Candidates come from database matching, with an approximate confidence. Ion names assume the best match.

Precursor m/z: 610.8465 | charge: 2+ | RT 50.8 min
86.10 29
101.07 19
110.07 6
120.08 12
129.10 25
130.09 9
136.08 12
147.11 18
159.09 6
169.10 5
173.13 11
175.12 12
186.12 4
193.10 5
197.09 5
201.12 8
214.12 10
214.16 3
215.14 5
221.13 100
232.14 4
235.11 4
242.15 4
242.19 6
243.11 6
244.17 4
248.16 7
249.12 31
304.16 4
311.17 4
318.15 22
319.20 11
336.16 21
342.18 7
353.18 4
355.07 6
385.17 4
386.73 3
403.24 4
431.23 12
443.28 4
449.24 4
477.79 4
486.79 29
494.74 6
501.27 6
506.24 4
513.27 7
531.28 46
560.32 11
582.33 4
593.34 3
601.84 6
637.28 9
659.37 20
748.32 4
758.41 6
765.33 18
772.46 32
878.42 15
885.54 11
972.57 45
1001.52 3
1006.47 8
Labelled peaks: 147.11 -> y1 +K, 248.16 -> y2 +T, 319.20 -> y3 +A, 531.28 -> y5 +PD, 659.37 -> y6 +K, 772.46 -> y7 +I, 386.73 -> y7^2+, 885.54 -> y8 +I, 443.28 -> y8^2+, 972.57 -> y9 +S, 486.79 -> y9^2+, 560.32 -> y10^2+ +F, 249.12 -> b2 +TF, 336.16 -> b3 +S, 449.24 -> b4 +I, 129.10 -> y1-H2O, 130.09 -> y1-NH3, 513.27 -> y5-H2O, 477.79 -> y9-H2O^2+, 318.15 -> b3-H2O, 431.23 -> b4-H2O, 221.13 -> a2, 601.84 -> prec-H2O^2+, 173.13 -> int. SI-CO, 201.12 -> int. SI, 235.11 -> int. FS, 242.19 -> int. IK, 385.17 -> int. PDAT, 86.10 -> imm. L/I, 120.08 -> imm. F
ID: TFSIIKPDATK
Assignment confidence: 50%
Alternatives: TFSILKPDATK 50%
Neutral mass: 1219.678 Da

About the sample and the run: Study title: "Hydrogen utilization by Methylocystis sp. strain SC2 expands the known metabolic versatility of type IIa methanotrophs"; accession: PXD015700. Sample source (organism): Methylocystis hydrogenophila. Experimental condition: strain: SC2; material: cells. Protease for the digest: trypsin. Instrument for these spectra: Q Exactive.